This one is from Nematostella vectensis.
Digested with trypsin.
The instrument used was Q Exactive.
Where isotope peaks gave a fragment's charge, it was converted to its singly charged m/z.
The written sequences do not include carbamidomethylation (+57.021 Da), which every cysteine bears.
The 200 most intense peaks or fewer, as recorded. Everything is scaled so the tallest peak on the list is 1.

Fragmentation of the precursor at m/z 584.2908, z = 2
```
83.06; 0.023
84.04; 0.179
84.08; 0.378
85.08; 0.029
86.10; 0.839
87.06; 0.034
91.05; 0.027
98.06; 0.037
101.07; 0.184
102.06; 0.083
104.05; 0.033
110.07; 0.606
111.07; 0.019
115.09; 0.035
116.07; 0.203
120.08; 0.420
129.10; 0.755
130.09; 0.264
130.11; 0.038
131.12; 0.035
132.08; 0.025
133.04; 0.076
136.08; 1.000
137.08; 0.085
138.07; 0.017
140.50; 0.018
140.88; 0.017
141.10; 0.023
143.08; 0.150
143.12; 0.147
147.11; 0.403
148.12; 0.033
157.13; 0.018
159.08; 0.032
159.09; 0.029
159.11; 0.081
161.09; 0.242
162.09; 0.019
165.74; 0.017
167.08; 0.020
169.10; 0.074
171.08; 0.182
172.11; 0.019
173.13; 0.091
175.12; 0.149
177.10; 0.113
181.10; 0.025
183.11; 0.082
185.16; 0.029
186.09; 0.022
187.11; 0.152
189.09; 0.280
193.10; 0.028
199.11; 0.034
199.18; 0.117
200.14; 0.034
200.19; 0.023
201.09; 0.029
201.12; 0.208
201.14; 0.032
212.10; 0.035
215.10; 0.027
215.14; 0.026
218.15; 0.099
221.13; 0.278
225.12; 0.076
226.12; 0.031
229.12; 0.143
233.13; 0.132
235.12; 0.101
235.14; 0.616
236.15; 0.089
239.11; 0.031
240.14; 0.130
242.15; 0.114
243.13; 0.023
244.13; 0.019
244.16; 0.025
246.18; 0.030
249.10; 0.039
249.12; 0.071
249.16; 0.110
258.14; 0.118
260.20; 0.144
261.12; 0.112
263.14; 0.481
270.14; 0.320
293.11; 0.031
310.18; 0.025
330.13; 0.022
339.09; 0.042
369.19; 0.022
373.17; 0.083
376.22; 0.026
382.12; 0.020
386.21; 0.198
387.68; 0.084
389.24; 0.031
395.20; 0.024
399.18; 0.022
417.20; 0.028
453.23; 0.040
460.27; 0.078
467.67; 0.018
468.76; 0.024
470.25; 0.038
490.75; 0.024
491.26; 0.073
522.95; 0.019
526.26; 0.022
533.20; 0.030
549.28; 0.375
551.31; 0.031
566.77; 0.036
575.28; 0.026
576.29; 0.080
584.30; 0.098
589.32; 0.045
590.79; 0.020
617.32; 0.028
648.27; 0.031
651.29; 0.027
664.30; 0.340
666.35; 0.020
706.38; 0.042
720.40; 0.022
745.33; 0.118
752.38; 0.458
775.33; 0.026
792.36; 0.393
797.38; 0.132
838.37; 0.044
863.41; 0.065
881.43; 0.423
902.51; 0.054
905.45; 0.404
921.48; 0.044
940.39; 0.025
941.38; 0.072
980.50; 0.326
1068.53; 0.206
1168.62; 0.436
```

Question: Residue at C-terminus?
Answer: Arginine (R).

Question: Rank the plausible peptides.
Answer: VYLQDYPNR
Match confidence: 98%

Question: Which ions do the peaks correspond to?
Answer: 175.12 [y1] | 386.21 [y3] | 549.28 [y4] | 664.30 [y5] | 792.36 [y6] | 905.45 [y7] | 453.23 [y7++] | 263.14 [b2] | 376.22 [b3] | 369.19 [y3-NH3] | 775.33 [y6-NH3] | 387.68 [y6-H2O++] | 235.14 [a2] | 575.28 [precursor-H2O++] | 84.04 [imm(Q-NH3)] | 86.10 [imm(L/I)] | 87.06 [imm(N)] | 101.07 [imm(Q)] | 136.08 [imm(Y)] | 137.08 [imm(Y) isotope] | 236.15 [a2 isotope]

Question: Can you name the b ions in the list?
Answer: b2 and b3.

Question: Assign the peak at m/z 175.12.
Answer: Peak at m/z 175.12, assigned y1: the last residue (R), charge 1+.

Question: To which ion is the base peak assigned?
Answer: m/z 136.08 is imm(Y): the immonium ion of tyrosine.

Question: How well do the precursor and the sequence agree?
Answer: Compared with the calculated m/z (584.2933), the error amounts to -4.3 ppm.